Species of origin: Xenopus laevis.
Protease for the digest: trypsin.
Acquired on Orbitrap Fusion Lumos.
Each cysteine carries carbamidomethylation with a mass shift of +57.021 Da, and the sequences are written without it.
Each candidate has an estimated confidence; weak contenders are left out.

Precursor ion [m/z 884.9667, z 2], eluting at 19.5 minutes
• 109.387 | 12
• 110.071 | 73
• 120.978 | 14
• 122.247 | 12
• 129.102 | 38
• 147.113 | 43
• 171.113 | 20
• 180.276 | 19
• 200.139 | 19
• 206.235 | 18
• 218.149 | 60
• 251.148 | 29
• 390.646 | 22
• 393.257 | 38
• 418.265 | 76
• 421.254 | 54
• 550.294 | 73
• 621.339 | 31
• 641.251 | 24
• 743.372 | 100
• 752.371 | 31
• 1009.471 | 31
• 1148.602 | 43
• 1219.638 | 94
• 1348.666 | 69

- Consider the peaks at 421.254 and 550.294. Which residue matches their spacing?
  Between the peaks lies a gap of 129.040, matching glutamate (E), for which the residue mass is 129.043.

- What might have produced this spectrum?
  1) VAIHEAMEQQTISIAK (0.99)

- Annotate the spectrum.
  {"110.071": "imm. H", "129.102": "y1-18", "147.113": "y1", "171.113": "b2", "200.139": "y2-18", "218.149": "y2", "251.148": "internal-IH", "393.257": "a4", "418.265": "y4", "421.254": "b4", "550.294": "b5", "621.339": "b6", "743.372": "y13^2", "752.371": "b7", "1009.471": "b9", "1148.602": "y10", "1219.638": "y11", "1348.666": "y12"}

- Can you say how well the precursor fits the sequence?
  Calc. m/z 884.9667, error 0.0 ppm.